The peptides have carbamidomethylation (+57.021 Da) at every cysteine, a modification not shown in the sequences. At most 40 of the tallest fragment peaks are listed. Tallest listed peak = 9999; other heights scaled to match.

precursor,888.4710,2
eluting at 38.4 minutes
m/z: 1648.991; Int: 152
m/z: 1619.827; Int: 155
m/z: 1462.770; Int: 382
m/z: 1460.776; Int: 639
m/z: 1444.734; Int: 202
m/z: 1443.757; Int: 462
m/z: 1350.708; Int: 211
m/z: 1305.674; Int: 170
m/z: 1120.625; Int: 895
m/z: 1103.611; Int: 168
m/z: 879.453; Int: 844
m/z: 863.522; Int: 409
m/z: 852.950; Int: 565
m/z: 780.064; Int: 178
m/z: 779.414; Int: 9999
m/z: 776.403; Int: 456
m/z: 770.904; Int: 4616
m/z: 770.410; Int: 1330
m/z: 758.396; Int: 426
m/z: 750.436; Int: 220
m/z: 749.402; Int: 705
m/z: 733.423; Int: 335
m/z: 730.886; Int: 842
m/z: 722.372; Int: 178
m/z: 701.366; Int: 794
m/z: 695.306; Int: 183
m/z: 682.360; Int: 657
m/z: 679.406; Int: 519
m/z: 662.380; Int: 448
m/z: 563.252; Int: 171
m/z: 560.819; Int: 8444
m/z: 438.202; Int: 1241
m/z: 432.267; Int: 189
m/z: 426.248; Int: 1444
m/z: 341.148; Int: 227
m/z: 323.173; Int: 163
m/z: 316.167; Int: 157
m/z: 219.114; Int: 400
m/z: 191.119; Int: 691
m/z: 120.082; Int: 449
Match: AFPPGADGAELAPRPGPR (very strong, 99%)
Modified residues: none; Formula: C79H122N24O23; Calculated monoisotopic mass: 1774.9115 Da; Bonds covered: 9 of 17; Precursor neutral mass: 1774.927 Da; Residues the ladder does not order: G5-D7, G8-E10, P13-R14, P15-R18
Identified fragments: 120.082 -> imm. F, 191.119 -> a2, 219.114 -> b2, 316.167 -> b3, 323.173 -> int. PPGA, 341.148 -> int. PGAD, 426.248 -> y4, 438.202 -> int. PPGAD, 560.819 -> y11^2+, 662.380 -> y6-NH3, 679.406 -> y6, 682.360 -> y14^2+, 722.372 -> y15-NH3^2+, 730.886 -> y15^2+, 750.436 -> y7, 770.410 -> y16-H2O^2+, 770.904 -> y16-NH3^2+, 779.414 -> y16^2+, 852.950 -> y17^2+, 863.522 -> y8, 879.453 -> prec-H2O^2+, 1103.611 -> y11-NH3, 1120.625 -> y11, 1460.776 -> y15

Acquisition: The specimen is from Homo sapiens. enzyme=trypsin. MS2 fragmentation method: HCD.